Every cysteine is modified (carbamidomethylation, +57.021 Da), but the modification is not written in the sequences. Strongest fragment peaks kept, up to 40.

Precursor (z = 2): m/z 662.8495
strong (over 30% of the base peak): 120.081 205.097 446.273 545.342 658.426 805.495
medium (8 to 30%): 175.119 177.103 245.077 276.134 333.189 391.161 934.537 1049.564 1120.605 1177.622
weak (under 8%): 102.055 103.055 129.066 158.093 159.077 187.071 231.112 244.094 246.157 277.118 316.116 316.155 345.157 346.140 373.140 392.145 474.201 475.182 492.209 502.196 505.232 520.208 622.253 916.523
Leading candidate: FGADEFLVLSAR, confident, 99%
Molecular formula: C61H93N15O18; Theoretical neutral mass: 1323.6823 Da; Error: +1.6 ppm; Matched intensity: 94%; Bond coverage: 11 of 11; From protein: Co-chaperone GroES (groES, A0ACD4B8W6); Protein positions: 79-90; Neutral mass: 1323.684 Da; Order not shown by the fragments: none
Explained peaks: 175.119 y1; 246.157 y2; 333.189 y3; 446.273 y4; 545.342 y5; 658.426 y6; 805.495 y7; 934.537 y8; 1049.564 y9; 1120.605 y10; 1177.622 y11; 205.097 b2; 276.134 b3; 391.161 b4; 520.208 b5; 158.093 y1-NH3; 916.523 y8-H2O; 502.196 b5-H2O; 177.103 a2; 492.209 a5; 129.066 internal GA; 159.077 internal SA; 187.071 internal AD; 244.094 internal GAD; 245.077 internal DE; 277.118 internal EF; 316.116 internal ADE; 392.145 internal DEF; 505.232 internal DEFL; 102.055 E immonium; 120.081 F immonium

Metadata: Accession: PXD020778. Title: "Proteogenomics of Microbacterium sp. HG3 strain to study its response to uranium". Taxon: Microbacterium sp. The sample: strain: HG3. enzyme=trypsin. The peptides were measured on Q Exactive HF.